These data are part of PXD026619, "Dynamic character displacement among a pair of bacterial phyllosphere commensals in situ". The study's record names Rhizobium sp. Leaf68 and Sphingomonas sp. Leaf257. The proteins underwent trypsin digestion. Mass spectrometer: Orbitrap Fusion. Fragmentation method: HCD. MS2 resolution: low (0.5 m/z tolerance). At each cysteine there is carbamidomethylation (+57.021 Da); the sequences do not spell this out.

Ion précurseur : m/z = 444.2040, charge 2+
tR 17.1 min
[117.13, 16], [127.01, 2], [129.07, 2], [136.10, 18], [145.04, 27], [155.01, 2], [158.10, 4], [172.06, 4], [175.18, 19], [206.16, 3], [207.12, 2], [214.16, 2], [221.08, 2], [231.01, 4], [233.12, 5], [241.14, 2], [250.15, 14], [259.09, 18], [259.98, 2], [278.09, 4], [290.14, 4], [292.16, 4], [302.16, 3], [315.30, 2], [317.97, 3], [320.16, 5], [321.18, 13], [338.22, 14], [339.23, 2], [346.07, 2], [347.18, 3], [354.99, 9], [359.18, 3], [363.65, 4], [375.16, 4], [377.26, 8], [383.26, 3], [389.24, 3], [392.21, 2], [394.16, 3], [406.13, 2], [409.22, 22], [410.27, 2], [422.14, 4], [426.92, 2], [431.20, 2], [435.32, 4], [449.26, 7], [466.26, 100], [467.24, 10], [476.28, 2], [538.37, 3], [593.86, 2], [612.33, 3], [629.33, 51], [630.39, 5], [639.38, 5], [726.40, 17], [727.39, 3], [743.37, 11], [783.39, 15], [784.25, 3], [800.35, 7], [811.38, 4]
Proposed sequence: SGNYGAYR
How sure: 0.99
Chemical formula: C38H54N12O13
Calculated monoisotopic mass: 886.3933 Da
Share of listed intensity explained: 75%
Backbone bonds with an ion: 7 of 7
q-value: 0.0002
From protein: DUF2171 domain-containing protein (N4G62_07690, A0ABU5LPN5)
Protein positions: 108-115
Measured neutral mass: 886.393 Da
Interpreted peaks:
y(4) 466.26
y(5) 629.33
b(2) 145.04
y(3) 409.22
y(1) 175.18
imm Y 136.10
b(3) 259.09
y(6)-NH3 726.40
a(2) 117.13
y(7)-NH3 783.39
y(2) 338.22
y(2)-NH3 321.18
y(6) 743.37
y(4)+i 467.24
y(7) 800.35
y(4)-NH3 449.26
y(5)+i 630.39
y(2)-H2O 320.16
y(1)-NH3 158.10
b(4) 422.14
y(7)-NH3+i 784.25
a(4) 394.16
y(6)-NH3+i 727.39
y(5)-NH3 612.33
b(2)-H2O 127.01
b(3)-H2O 241.14
y(3)+i 410.27